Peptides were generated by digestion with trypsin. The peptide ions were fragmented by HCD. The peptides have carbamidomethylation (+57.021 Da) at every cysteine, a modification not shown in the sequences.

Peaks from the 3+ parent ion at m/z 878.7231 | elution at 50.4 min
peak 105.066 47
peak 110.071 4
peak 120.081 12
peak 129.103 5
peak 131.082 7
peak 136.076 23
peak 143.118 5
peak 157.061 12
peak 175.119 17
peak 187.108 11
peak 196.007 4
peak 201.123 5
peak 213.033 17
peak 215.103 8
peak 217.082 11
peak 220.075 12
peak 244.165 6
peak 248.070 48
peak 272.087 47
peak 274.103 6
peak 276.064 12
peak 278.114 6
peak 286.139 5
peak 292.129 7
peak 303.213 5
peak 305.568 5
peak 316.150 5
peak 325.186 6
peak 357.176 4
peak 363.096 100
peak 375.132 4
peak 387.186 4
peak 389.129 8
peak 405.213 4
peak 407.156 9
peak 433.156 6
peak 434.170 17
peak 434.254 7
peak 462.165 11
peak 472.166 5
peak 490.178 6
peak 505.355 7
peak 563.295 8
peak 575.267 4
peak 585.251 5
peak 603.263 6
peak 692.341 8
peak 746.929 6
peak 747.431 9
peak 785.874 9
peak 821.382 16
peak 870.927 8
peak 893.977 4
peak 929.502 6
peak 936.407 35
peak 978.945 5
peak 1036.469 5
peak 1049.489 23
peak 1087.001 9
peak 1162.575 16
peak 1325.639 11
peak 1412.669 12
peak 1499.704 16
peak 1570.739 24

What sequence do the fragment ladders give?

For the precursor at m/z 878.7231 in charge state 3+, the neutral mass is 2633.147 Da.

y series, reading in from the C-terminus, initial value water plus a proton (19.018):
y1 175.119: +156.101 = R
y2 303.213: +128.094 = K
y3 434.254: +131.041 = M
y4 563.295: +129.041 = E
y5 692.341: +129.046 = E
y6 821.382: +129.041 = E
y7 936.407: +115.025 = D
y8 1049.489: +113.082 = L/I
y9 1162.575: +113.086 = L/I
y10 1325.639: +163.064 = Y
y11 1412.669: +87.030 = S
y12 1499.704: +87.035 = S
y13 1570.739: +71.035 = A
Gap between the last y ion and the whole peptide (MH+): 1063.42 = an unresolved gap

b ladder (N-terminus first), start = proton (1.007):
b2 248.070: +247.063 = a gap that may be C(+57.02) + S (this step gives no order)
b3 363.096: +115.026 = D
b4 462.165: +99.069 = V

b 462.165 plus y 1570.739 differs from the neutral mass plus two protons by 602.26 = an unresolved gap

So far the sequence reads [247.063 Da]DV[602.26 Da]ASSYLLDEEEMKR, with masses in place of the unread parts. L is written for L/I.

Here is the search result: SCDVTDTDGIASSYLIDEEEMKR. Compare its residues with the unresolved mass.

247.063 Da is SC[+57.0215], whose residues add up to 247.063.
602.26 Da is TDTDGI, whose residues add up to 602.255.
Peptide mass: 2633.147 Da (calculated).

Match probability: 0.99
Ions assigned: 136.076 immonium Y | 175.119 y1 | 187.108 internal DV-CO | 201.123 internal VT | 215.103 internal DV | 217.082 internal TD | 220.075 a2 | 248.070 b2 | 274.103 internal TDG | 276.064 internal CD | 286.139 internal DGI | 303.213 y2 | 316.150 internal DVT | 357.176 internal DGIA | 363.096 b3 | 375.132 internal CDV | 387.186 internal TDGI | 389.129 internal DTDG | 433.156 internal TDTD | 434.170 a4 | 434.254 y3 | 462.165 b4 | 563.295 y4 | 692.341 y5 | 785.874 y13^2 | 821.382 y6 | 870.927 y15^2 | 936.407 y7 | 1036.469 y18^2 | 1049.489 y8 | 1087.001 y19^2 | 1162.575 y9 | 1325.639 y10 | 1412.669 y11 | 1499.704 y12 | 1570.739 y13